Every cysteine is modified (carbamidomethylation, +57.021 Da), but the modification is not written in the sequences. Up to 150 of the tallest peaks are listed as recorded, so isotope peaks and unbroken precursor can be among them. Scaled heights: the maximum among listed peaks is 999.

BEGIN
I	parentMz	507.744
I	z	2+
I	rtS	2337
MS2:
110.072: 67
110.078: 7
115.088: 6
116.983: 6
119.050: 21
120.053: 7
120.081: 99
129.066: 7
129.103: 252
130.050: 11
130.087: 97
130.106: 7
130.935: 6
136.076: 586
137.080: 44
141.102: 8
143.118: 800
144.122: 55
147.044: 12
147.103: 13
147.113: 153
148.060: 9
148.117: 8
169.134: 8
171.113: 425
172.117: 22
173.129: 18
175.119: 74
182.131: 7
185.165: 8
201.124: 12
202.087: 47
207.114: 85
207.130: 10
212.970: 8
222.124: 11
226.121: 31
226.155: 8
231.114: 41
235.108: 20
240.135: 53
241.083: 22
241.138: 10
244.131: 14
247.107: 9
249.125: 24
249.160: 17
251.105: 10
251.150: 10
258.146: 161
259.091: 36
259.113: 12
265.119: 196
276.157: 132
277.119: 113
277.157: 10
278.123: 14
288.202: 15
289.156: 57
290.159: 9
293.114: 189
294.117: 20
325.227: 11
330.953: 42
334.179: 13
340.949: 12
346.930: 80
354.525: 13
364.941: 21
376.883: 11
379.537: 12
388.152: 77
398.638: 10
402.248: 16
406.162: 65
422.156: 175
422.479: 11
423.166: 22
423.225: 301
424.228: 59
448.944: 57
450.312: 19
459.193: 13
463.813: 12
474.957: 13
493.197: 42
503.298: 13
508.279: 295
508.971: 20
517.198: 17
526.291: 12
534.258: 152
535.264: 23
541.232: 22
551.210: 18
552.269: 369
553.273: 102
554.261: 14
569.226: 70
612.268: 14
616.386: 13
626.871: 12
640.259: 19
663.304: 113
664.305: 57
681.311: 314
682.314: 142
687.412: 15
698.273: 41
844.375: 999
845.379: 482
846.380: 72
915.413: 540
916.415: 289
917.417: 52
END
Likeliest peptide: VAYEEFEK, 99%
Mods: none | Chemical formula: C47H67N9O16 | Monoisotopic mass: 1013.4706 Da | Intensity explained: 83% | Bonds covered: 7 of 7 | Protein match: Cytoplasmic dynein 1 heavy chain 1 (DYNC1H1, Q14204) | Protein positions: 404-411 | Taxon: Homo sapiens | Residues the ladder does not order: none
Peak assignments: 844.375 is y(6), 143.118 is a(2), 136.076 is immonium Y, 915.413 is y(7), 845.379 is y(6) 13C, 171.113 is b(2), 552.269 is y(4), 681.311 is y(5), 423.225 is y(3), 916.415 is y(7) 13C, 129.103 is y(1)-H2O, 265.119 is YE-CO internal, 293.114 is YE internal, 422.156 is YEE internal, 258.146 is y(2)-H2O, 147.113 is y(1), 534.258 is y(4)-H2O, 682.314 is y(5) 13C, 276.157 is y(2), 277.119 is EF internal, 663.304 is y(5)-H2O, 553.273 is y(4) 13C, 120.081 is immonium F, 130.087 is y(1)-NH3, 207.114 is AY-CO internal, 388.152 is EEF-H2O internal, 846.380 is y(6) 13C2, 569.226 is YEEF internal, 406.162 is EEF internal, 424.228 is y(3) 13C, 664.305 is y(5)-H2O 13C, 144.122 is a(2) 13C, 917.417 is y(7) 13C2, 137.080 is immonium Y 13C, 493.197 is AYEE internal, 249.125 is EF-CO internal, 535.264 is y(4)-H2O 13C, 172.117 is b(2) 13C, 235.108 is AY internal, 294.117 is YE internal 13C, 278.123 is EF internal 13C, 334.179 is b(3), 277.157 is y(2) 13C, 148.117 is y(1) 13C, 130.106 is y(1)-H2O 13C

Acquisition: Sampled organism(s): Homo sapiens. Fragmentation = HCD.